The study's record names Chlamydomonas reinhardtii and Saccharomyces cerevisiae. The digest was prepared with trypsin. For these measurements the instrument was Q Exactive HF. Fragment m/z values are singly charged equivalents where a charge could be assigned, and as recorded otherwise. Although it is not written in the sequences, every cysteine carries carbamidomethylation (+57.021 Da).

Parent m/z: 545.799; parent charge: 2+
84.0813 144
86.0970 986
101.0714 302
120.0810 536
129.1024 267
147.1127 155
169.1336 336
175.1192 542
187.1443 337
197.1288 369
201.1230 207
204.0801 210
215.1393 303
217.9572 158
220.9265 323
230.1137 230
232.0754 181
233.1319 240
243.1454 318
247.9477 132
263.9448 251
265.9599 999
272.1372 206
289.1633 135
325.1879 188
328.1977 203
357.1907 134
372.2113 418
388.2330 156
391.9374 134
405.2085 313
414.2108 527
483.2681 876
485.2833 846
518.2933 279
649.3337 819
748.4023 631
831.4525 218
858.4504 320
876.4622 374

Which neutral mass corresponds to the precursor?
The neutral mass is 1089.583 Da, from (m/z − 1.00728) × 2.

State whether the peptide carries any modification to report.
No modifications to list.

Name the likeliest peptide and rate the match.
1) LTQVMITER [0.99]

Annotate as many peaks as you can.
86.0970 imm L/I; 101.0714 imm Q; 175.1192 y1+; 187.1443 a2+; 197.1288 b2-H2O+; 215.1393 b2+; 325.1879 b3-H2O+; 405.2085 y3+; 518.2933 y4+; 649.3337 y5+; 748.4023 y6+; 858.4504 y7-H2O+; 876.4622 y7+

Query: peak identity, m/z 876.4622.
The peak at m/z 876.4622 is assigned to y7+, which represents the last 7 residues (QVMITER), charge 1+.

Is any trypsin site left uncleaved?
No site was missed.

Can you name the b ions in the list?
b2.

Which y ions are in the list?
y1, y3, y4, y5, y6 and y7.